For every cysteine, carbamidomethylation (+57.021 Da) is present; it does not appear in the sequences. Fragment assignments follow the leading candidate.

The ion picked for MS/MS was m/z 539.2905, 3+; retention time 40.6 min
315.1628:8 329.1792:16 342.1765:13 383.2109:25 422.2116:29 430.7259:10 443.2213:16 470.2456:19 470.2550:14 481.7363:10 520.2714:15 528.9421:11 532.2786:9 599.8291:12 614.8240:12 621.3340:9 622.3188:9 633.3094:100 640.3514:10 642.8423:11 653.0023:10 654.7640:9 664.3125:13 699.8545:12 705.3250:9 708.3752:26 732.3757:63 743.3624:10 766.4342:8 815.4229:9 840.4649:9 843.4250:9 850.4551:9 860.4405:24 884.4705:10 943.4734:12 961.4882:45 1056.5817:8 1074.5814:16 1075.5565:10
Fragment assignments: 383.2109 -> y3+ | 470.2456 -> y4+ | 633.3094 -> y5+ | 732.3757 -> y6+ | 860.4405 -> y7+ | 430.7259 -> y7++ | 961.4882 -> y8+ | 1074.5814 -> y9+ | 708.3752 -> y12++ | 315.1628 -> b3+ | 884.4705 -> b8+ | 843.4250 -> y7-NH3+ | 422.2116 -> y7-NH3++ | 943.4734 -> y8-H2O+ | 642.8423 -> y11-NH3++ | 699.8545 -> y12-NH3++ | 329.1792 -> internal TQV | 342.1765 -> internal NNL | 443.2213 -> internal TNNL
Sequences that fit:
1. VTNNLLTQVYSAHR	99%
Mods: none
Theoretical neutral mass: 1614.8478 Da
Error: +1.2 ppm
Matched intensity: 68%
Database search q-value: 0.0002
Protein: FUZ/MON1/HPS1 first Longin domain-containing protein (NEF87_000732, A0ABY6HLR8)
Protein positions: 28-41
Protein's organism: Candidatus Lokiarchaeum
Stretches of unproven order: V1-T2, N4-L5, A12-R14

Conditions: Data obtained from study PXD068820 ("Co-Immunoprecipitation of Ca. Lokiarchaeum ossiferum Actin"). Sampled organism(s): Candidatus Lokiarchaeum ossiferum. The sample: material: formaldehyde-crosslinked cell lysate; treatment: IgG beads (control); extract: immunoprecipitation, on-bead digest. The proteins were cleaved with trypsin. The mass spectrometer was timsTOF HT.